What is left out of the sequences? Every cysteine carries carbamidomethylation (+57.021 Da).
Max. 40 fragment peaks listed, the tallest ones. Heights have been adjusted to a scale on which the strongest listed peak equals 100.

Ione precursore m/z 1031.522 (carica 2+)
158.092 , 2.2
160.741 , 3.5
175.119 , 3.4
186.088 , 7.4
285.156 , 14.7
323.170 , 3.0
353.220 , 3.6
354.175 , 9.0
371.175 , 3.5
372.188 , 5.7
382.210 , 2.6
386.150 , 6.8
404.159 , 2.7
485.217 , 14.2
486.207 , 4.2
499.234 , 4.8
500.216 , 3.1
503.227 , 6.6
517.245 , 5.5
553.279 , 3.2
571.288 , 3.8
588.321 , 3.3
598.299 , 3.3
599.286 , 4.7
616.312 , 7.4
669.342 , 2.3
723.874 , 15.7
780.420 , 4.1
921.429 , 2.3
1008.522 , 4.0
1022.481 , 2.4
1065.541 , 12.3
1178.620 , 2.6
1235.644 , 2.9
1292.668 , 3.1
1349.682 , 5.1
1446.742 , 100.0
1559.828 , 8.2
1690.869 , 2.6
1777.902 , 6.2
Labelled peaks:
158.092: a2
175.119: y1
186.088: b2
285.156: b3
354.175: b4-18
372.188: b4
382.210: int PGGGI
485.217: b5-18
486.207: b5-17
503.227: b5
588.321: a6
598.299: b6-18
599.286: b6-17
616.312: b6
669.342: y5
723.874: y14^2
780.420: y15^2
1008.522: y8
1065.541: y9
1178.620: y10
1235.644: y11
1292.668: y12
1349.682: y13
1446.742: y14
1559.828: y15
1690.869: y16
1777.902: y17
Best match: NAVSMLPGGGIGPELMTYVR
Match probability: 0.99
Share of listed intensity explained: 84%; Bond coverage: 13 of 19; Organism: Psylliodes chrysocephalus; Observed mass: 2061.029 Da

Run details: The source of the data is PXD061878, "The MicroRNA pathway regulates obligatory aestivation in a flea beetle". Organism of origin: Psylliodes chrysocephalus. Sample details: material: whole body, adult females (pool of 4). Protease used: trypsin. Precursors were fragmented using HCD; instrument: Q Exactive.